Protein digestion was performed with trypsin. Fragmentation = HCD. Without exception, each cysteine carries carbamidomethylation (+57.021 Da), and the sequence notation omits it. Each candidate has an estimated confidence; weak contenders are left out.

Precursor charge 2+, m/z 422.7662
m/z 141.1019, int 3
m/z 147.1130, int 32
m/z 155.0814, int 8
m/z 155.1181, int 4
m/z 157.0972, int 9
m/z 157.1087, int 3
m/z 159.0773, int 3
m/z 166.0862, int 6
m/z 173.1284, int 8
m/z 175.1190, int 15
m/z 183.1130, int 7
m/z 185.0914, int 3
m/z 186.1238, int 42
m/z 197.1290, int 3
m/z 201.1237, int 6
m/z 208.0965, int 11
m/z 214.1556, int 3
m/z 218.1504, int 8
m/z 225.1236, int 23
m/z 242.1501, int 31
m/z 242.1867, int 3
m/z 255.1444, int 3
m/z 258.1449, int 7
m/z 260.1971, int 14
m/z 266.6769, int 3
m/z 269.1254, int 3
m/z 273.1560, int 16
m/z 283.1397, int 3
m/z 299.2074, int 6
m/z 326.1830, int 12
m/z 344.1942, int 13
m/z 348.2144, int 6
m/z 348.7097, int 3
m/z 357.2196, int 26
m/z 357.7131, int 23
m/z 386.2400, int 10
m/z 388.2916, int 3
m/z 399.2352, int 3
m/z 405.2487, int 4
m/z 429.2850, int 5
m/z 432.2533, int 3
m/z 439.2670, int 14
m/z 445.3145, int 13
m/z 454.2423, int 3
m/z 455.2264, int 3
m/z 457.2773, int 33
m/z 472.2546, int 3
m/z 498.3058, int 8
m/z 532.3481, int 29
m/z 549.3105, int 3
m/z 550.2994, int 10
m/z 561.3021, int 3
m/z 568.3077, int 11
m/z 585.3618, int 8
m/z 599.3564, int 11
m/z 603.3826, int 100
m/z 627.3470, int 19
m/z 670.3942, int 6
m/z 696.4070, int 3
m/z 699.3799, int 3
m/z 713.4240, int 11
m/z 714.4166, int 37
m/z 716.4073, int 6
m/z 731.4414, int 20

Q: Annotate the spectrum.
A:
147.1130 y1+ +K
260.1971 y2+ +L
388.2916 y3+ +K
445.3145 y4+ +G
532.3481 y5+ +S
266.6769 y5++
603.3826 y6+ +A
731.4414 y7+ +Q
242.1501 b2+ +IQ
242.1867 y2-H2O+
714.4166 y7-NH3+
357.2196 y7-H2O++
357.7131 y7-NH3++
225.1236 b2-NH3+
568.3077 b6-NH3+
214.1556 a2+
159.0773 internal-AS
186.1238 internal-GK
255.1444 internal-SGK-H2O
273.1560 internal-SGK
299.2074 internal-GKL
344.1942 internal-ASGK
386.2400 internal-SGKL

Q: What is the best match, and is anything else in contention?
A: IQASGKLK (99%)

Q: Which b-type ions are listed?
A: b2.